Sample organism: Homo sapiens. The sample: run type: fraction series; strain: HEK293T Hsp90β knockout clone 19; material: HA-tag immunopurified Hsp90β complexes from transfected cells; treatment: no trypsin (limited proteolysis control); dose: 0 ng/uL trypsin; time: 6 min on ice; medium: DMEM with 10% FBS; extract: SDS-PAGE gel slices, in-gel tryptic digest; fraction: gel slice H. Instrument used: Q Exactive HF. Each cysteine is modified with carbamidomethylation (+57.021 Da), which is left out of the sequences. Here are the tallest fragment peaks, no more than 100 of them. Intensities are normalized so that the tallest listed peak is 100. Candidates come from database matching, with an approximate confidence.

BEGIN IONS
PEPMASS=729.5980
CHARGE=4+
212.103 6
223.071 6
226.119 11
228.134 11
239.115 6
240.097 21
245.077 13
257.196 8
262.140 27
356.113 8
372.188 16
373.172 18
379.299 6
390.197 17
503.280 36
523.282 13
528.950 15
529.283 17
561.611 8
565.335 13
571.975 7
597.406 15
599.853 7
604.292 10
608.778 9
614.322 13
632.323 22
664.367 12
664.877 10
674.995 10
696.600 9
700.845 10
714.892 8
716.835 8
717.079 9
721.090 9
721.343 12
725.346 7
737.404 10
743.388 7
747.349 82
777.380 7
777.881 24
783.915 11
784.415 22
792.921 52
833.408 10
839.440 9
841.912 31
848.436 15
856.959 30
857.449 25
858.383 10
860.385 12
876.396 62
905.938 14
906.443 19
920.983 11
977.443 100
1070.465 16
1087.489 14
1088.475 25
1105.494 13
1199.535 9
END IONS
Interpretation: INKKIEKFQS[+79.9663]EEQQQTEDELQDK
Match confidence: 99%
Modifications: phosphorylation on S10
Monoisotopic mass: 2914.3597 Da
Intensity explained: 72%
Neutral mass: 2914.363 Da
Fragment assignments:
b2+: 228.134
int(ED): 245.077
int(KK): 257.196
y2+: 262.140
y3-H2O+: 372.188
y3-NH3+: 373.172
y3+: 390.197
y4+: 503.280
b13+++: 561.611
b9++: 565.335
b5+: 597.406
b10-H3PO4++: 599.853
b14+++: 604.292
y10-NH3++: 608.778
y5-H2O+: 614.322
y5+: 632.323
b11-H3PO4++: 664.367
b11-H3PO4++ isotope: 664.877
precursor-NH3++++: 725.346
y6+: 747.349
b12++: 777.881
b13-H3PO4++: 792.921
b13-NH3++: 833.408
b13++: 841.912
b14-H3PO4++: 856.959
b14-H3PO4++ isotope: 857.449
y7-H2O+: 858.383
y7+: 876.396
b14++: 905.938
b14++ isotope: 906.443
b15-H3PO4++: 920.983
y8+: 977.443
y9-H2O+: 1087.489
y9-NH3+: 1088.475
y9+: 1105.494